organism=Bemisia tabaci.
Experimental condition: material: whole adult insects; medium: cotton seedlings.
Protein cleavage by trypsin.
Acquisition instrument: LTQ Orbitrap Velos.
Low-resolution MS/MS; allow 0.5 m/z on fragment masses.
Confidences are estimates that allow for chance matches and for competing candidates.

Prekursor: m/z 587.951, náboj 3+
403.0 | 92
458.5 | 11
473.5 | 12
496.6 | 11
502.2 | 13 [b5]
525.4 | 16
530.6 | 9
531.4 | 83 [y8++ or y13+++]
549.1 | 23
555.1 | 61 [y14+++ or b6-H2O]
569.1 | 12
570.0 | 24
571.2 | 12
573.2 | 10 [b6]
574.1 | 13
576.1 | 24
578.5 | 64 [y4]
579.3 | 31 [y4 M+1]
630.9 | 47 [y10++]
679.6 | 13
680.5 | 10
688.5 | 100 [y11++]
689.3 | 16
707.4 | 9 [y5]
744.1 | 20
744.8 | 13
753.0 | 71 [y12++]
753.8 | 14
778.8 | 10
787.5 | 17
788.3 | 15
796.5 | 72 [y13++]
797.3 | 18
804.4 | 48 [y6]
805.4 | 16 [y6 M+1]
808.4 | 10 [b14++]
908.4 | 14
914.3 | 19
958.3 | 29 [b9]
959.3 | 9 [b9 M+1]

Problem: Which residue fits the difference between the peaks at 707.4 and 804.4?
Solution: The match is proline (P): gap 97.0, residue mass 97.1.

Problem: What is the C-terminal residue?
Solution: Lysine [K].

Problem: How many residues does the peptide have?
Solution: Residue count: 15.

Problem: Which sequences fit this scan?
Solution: [Acetyl]-GASEDAKQEPEQFRK (99%)

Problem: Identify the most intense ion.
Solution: For m/z 688.5, the assignment is y11++: the last 11 residues (DAKQEPEQFRK), charge 2+.

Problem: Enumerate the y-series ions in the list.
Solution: y4, y5, y6, y10, y11, y12 and y13.

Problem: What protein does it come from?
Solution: RRM domain-containing protein (BEMITA_LOCUS4688, A0A9P0A6S8), residues 2 to 16.